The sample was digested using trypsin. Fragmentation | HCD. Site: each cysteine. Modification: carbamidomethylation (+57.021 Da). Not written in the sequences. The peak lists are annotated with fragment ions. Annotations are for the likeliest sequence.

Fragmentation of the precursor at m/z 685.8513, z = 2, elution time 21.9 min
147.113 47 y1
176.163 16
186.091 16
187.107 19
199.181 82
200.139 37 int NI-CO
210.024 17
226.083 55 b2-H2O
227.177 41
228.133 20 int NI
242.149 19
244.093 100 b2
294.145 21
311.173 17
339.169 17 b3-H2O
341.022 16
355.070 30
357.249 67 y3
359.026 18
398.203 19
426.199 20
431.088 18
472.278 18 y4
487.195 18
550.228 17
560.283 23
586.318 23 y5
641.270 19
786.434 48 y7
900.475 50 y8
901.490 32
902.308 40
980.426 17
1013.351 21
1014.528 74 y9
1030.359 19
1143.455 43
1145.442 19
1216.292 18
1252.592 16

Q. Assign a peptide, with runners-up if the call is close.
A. ENINNVTNDPIK
Reliability: 99%

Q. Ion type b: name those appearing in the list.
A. b2.

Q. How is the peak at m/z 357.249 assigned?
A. At m/z 357.249 the ion is y3, which denotes the last 3 residues (PIK), charge 1+.